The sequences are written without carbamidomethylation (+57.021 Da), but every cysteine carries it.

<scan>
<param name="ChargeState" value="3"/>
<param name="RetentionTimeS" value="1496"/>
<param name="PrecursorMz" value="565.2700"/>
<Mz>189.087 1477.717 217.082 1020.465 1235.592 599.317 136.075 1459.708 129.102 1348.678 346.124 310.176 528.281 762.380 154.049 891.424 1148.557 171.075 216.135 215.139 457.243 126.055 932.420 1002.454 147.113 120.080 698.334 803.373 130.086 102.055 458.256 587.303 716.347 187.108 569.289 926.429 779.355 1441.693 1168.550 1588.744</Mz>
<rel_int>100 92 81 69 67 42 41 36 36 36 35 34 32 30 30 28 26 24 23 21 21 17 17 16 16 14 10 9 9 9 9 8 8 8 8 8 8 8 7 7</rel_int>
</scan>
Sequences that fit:
1) SEEISKEEYAAFYK (99%)
Molecular formula: C77H112N16O27; Explained intensity: 85%; Cleavages seen: 12 of 13; From protein: Heat shock cognate protein 80 (LOC101515120, A0A1S2Y850); Location: 272-285
What each peak is: 147.113 y1 | 310.176 y2 | 457.243 y3 | 528.281 y4 | 599.317 y5 | 762.380 y6 | 891.424 y7 | 1020.465 y8 | 1148.557 y9 | 1235.592 y10 | 1348.678 y11 | 1477.717 y12 | 217.082 b2 | 346.124 b3 | 803.373 b7 | 932.420 b8 | 129.102 y1-H2O | 130.086 y1-NH3 | 1002.454 y8-H2O | 1459.708 y12-H2O | 1588.744 y13-H2O | 189.087 a2 | 216.135 internal SK | 458.256 internal EISK | 102.055 Imm-E | 120.080 Imm-F | 136.075 Imm-Y

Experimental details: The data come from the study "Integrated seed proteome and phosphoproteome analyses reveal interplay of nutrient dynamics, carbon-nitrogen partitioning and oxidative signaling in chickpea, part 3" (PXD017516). The material is from Cicer arietinum. The proteins were cleaved with trypsin. Acquisition was done on TripleTOF 6600.